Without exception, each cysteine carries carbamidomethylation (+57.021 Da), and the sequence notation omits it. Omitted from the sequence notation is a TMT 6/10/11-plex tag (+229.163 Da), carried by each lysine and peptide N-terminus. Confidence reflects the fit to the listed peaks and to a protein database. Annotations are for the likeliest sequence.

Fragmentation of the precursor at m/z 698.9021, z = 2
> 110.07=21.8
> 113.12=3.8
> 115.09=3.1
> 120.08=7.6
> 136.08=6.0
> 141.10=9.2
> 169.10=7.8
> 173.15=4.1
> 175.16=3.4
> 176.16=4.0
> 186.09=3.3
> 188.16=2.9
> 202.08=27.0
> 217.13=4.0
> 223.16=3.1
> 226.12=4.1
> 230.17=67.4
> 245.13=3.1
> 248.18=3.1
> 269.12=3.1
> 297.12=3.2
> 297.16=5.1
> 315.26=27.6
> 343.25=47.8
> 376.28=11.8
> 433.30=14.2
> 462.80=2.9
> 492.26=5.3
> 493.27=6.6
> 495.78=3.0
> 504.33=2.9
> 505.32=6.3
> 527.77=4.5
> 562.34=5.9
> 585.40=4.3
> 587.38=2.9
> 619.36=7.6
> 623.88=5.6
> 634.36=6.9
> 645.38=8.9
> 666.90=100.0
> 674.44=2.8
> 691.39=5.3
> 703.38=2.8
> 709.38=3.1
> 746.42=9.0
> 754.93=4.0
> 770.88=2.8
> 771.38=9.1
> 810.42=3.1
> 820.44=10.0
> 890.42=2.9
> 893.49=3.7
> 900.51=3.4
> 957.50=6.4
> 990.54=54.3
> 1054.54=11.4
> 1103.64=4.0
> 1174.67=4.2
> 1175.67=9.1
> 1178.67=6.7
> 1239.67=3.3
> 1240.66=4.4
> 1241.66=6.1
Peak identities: y1 +K = 376.28 | y2 +G = 433.30 | y3 +E = 562.34 | y4 +M[Oxidation] = 709.38 | y5 +T = 810.42 | y6 +F = 957.50 | y7 +P = 1054.54 | y7++ = 527.77 | b1 +L = 343.25 | b3 +PF = 587.38 | y4-CH4SO = 645.38 | y5-CH4SO = 746.42 | y6-CH4SO = 893.49 | y7-CH4SO = 990.54 | y7-CH4SO++ = 495.78 | b6-CH4SO = 900.51 | a1 = 315.26 | precursor-CH4SO++ = 666.90 | F immonium = 120.08 | intact tag = 230.17
Proposed sequence: LPFTM[Oxidation]EGK
Match confidence: 99%
Mods: oxidation on M5
Calculated mass: 1395.7838 Da
Precursor mass error: +4.2 ppm
Bonds covered: 7 of 7
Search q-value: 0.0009
Measured neutral mass: 1395.790 Da

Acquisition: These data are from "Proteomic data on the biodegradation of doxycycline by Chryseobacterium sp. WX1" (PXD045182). Species of origin: Chryseobacterium sp. P567. Conditions of this sample: strain: WX1; material: cells; time: 24 h; medium: doxycycline degradation medium. The digestion used trypsin. Which instrument and fragmentation? Orbitrap Exploris 480 and HCD.